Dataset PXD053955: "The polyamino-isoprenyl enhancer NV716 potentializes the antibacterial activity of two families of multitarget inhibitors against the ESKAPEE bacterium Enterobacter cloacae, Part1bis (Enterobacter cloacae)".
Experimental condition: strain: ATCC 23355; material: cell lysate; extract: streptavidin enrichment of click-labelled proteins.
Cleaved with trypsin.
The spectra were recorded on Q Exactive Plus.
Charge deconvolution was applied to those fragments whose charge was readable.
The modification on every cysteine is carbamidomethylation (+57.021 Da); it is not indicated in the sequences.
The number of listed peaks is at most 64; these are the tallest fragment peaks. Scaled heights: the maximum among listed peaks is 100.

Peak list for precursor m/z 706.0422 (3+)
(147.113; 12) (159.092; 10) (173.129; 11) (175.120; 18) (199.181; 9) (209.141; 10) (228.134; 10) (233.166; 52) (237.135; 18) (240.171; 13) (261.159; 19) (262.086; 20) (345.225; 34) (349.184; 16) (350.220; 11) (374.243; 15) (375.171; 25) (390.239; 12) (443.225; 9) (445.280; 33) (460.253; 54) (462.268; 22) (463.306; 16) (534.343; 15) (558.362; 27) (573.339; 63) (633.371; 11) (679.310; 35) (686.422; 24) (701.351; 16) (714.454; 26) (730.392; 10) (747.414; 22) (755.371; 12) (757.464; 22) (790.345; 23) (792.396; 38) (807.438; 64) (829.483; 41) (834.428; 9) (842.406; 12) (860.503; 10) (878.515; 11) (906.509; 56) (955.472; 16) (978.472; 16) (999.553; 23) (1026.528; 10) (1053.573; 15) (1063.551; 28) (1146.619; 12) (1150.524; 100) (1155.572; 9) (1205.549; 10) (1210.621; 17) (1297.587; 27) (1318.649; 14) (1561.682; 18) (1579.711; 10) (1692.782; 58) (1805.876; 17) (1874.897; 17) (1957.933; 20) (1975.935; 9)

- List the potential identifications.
  1) HVLIATDGVFSM[Oxidation]DGVIANLK (99%)

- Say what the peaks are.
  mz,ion
147.113,y1
209.141,a2
237.135,b2
350.220,b3
374.243,y3
445.280,y4
463.306,b4
534.343,b5
558.362,y5
714.454,y7
807.438,b8
829.483,y8
878.515,a9
906.509,b9
999.553,y10-CH4SO
1053.573,b10
1063.551,y10
1146.619,y11-CH4SO
1210.621,y11

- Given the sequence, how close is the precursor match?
  +0.6 ppm, based on a calculated m/z of 706.0418.

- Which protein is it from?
  2-amino-3-ketobutyrate coenzyme A ligase (kbl, A0AB37VJM0), residues 175 to 194; the same sequence is also encoded elsewhere (other genes: 1).